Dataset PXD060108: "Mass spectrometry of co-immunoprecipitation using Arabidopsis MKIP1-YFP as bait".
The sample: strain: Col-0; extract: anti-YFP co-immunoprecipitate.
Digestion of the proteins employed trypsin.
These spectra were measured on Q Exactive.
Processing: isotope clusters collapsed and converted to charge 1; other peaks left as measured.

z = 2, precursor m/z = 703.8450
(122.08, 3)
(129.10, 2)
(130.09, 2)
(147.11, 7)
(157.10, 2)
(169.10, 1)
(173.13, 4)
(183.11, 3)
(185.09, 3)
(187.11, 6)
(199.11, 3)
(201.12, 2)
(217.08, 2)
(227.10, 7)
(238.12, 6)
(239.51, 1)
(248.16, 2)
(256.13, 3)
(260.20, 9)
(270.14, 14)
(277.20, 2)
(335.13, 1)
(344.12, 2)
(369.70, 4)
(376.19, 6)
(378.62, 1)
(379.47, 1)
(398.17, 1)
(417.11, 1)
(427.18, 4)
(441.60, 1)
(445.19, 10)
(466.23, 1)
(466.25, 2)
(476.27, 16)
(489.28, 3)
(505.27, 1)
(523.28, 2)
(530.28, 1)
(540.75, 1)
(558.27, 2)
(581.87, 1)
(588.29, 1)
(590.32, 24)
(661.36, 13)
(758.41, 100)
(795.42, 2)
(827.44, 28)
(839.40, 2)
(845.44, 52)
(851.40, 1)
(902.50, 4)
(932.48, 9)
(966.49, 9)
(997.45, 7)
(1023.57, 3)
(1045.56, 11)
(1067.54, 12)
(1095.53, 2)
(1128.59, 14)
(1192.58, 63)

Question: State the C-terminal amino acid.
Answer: K, lysine.

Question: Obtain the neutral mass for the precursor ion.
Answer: 1405.675 Da, where the mass equals 2 times (m/z − 1.00728).

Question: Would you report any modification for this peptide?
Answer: Yes, this peptide carries oxidation on M10.

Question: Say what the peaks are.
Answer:
147.11	y1 +K
248.16	y2 +T
795.42	y7
966.49	y9 +GN
1095.53	y10 +E
1192.58	y11 +P
129.10	y1-18
130.09	y1-17
1128.59	y11-64
588.29	y11-17^2
187.11	a2

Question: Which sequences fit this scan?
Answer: DVPEGNSLSM(ox)ITK
Reliability: very strong, 99%